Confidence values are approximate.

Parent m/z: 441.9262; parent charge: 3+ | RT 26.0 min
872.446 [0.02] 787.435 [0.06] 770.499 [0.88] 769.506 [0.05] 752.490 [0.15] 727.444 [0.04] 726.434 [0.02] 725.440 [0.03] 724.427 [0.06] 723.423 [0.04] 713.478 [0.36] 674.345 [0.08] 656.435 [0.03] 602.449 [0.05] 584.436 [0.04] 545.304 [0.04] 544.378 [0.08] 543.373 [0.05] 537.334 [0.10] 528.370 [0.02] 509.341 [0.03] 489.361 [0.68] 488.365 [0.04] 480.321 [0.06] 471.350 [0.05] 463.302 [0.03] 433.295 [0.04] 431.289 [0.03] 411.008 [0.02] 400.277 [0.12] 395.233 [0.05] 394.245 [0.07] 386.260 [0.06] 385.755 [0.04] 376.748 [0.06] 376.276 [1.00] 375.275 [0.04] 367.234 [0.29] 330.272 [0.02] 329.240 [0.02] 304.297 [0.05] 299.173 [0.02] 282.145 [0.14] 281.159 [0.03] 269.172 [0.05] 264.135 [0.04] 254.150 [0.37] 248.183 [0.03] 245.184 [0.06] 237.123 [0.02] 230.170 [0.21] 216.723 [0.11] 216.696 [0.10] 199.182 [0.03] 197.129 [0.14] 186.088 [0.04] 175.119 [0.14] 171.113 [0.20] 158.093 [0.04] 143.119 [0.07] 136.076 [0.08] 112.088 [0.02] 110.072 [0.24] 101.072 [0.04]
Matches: {"[+229.1629]-VAHLEEQLR": "90%"}
Modified residues: a TMT 6/10/11-plex tag on the N-terminus; Calculated monoisotopic mass: 1322.7509 Da; Mass error: +4.4 ppm; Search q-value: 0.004; Observed mass: 1322.757 Da; Order taken from the database: E6-L8
Fragment matches: 175.119 = y1 | 545.304 = y4 | 674.345 = y5 | 787.435 = y6 | 329.240 = b1 | 400.277 = b2 | 537.334 = b3 | 269.172 = b3^2+ | 158.093 = y1-NH3 | 509.341 = a3 | 101.072 = immonium Q | 110.072 = immonium H | 112.088 = immonium R-NH3 | 230.170 = intact tag

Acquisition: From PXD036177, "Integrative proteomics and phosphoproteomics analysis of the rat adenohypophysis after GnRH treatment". The biological source of the sample is Rattus norvegicus. Recorded for this sample: material: adenohypophysis; multiplexed conditions: negative control and GnRH (gonadorelin) treated. The enzyme used for digestion was trypsin. The mass spectrometer used was Q Exactive HF, with HCD as the fragmentation method.